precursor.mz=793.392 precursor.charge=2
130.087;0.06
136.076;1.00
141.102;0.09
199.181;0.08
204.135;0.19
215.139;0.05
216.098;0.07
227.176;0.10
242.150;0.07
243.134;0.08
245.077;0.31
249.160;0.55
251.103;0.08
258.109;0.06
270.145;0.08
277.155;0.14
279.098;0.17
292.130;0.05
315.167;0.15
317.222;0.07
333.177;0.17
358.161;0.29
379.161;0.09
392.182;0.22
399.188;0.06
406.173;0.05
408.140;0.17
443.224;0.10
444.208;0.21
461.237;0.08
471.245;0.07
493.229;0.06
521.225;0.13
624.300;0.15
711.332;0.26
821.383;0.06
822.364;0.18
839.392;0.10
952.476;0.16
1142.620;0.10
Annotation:
136.076 → Imm-Y
249.160 → a2
245.077 → DE internal
358.161 → DEL internal
711.332 → y5
392.182 → b3
444.208 → y3-NH3
822.364 → y6-NH3
279.098 → YD internal
408.140 → YDE internal
333.177 → y2
952.476 → y7
624.300 → y4
315.167 → y2-H2O
277.155 → b2
521.225 → b4
443.224 → y3-H2O
227.176 → LL internal
839.392 → y6
379.161 → QSY internal
251.103 → SY internal
243.134 → EL internal
461.237 → y3
199.181 → LL-CO internal
242.150 → LQ internal
471.245 → DELL internal
216.098 → QS internal
821.383 → y6-H2O
493.229 → a4
130.087 → y1-NH3
215.139 → EL-CO internal
292.130 → YQ internal
Best candidate: LYDELLQSYQE(cam)K (35%); alternatively LYDELLQSYQEK(cam) (35%)
Measured neutral mass: 1584.769 Da

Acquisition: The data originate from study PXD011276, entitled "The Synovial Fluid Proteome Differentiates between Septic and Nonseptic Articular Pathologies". Origin (species): Equus caballus. Recorded for this sample: material: synovial fluid; health: healthy; collection: post mortem, abattoir; extract: ProteoMiner low-abundance protein enrichment, on-bead tryptic digest. The digestion used trypsin. The instrument in this experiment was Q Exactive.